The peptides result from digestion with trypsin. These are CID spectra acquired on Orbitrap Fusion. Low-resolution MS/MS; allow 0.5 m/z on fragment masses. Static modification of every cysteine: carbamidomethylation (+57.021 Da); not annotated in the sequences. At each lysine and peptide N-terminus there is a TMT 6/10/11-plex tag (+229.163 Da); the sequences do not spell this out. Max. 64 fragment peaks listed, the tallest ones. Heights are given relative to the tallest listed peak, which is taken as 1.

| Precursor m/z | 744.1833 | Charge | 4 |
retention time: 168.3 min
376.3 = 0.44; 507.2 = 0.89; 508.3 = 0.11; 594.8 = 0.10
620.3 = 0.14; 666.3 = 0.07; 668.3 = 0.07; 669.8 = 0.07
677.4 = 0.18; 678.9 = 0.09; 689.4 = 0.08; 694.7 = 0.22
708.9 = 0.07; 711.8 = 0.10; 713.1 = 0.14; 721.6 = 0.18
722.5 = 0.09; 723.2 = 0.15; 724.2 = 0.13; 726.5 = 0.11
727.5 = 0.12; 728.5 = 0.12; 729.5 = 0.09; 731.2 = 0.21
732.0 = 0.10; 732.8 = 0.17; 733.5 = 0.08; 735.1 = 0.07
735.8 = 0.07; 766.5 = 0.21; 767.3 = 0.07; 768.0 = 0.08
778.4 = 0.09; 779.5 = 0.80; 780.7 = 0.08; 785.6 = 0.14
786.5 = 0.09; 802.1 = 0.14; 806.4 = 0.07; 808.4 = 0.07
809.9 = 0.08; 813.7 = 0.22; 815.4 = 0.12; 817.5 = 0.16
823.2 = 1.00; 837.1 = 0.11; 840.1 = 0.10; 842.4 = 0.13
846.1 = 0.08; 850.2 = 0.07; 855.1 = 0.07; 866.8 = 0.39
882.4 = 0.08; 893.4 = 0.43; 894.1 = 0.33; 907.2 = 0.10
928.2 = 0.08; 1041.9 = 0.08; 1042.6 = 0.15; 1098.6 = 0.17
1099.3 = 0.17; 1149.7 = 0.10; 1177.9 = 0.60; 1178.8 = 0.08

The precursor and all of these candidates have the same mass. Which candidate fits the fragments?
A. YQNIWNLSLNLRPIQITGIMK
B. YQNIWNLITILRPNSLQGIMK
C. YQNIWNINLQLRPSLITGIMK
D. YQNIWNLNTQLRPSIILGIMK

YQNIWNINLQLRPSLITGIMK, labeled C.

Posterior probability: 99%
Ion assignments:
507.2: y2
1177.9: b18++
376.3: y1
893.4: b12++
677.4: y4
1098.6: b16++
620.3: y3
815.4: b11++
508.3: y2 iso1
594.8: y9++
907.2: y14++
778.4: y5
850.2: y13++
806.4: b11-H2O++